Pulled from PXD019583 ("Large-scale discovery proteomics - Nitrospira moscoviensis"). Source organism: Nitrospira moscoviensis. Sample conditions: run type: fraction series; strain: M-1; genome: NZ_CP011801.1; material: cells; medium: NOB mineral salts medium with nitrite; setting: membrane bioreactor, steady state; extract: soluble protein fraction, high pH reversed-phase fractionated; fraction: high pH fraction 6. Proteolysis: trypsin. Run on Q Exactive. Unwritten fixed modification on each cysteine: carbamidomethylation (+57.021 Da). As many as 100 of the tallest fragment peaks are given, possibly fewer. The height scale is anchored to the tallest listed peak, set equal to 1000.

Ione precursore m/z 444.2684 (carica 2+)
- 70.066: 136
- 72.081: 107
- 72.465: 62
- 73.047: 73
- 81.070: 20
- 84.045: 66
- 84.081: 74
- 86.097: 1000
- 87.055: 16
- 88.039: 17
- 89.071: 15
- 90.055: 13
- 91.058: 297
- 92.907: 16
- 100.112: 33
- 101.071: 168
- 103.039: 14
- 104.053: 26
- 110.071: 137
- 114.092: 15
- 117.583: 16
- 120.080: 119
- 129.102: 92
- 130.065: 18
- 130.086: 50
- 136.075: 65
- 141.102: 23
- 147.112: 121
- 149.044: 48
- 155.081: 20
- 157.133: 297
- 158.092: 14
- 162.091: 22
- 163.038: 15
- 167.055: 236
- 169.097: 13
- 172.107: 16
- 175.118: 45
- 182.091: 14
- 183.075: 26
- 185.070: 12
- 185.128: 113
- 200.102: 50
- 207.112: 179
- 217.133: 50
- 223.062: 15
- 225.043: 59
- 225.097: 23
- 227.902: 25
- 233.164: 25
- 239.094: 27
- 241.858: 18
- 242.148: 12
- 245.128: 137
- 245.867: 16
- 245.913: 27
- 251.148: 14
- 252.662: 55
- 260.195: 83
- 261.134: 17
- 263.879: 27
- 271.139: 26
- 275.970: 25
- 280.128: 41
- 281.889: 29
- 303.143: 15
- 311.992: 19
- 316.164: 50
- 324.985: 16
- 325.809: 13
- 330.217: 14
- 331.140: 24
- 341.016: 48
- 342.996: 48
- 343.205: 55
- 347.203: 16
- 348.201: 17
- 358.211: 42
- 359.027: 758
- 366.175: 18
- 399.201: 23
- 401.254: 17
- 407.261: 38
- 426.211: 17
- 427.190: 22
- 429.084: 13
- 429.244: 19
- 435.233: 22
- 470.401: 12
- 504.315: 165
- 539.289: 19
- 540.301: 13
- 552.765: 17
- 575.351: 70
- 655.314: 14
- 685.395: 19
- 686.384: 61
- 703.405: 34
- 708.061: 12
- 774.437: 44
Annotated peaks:
147.112: y_1
260.195: y_2
407.261: y_3
504.315: y_4
252.662: y_4^2
575.351: y_5
703.405: y_6
185.128: b_2
129.102: y_1-H2O
130.086: y_1-NH3
686.384: y_6-NH3
157.133: a_2
271.139: internal AQA
316.164: internal APF
358.211: internal PFI
429.244: internal APFI
70.066: Imm-P
84.045: Imm-Q-NH3
84.081: Imm-K-NH3
86.097: Imm-L/I
101.071: Imm-Q
120.080: Imm-F
Top hit: LAQAPFIK
Estimated probability: 0.99
Modifications: none | Share of listed intensity explained: 44% | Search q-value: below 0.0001 | Protein match: ATP-dependent protease ATPase subunit HslU (hslU, A0A0K2G716) | Residues: 85-92 | Measured neutral mass: 886.522 Da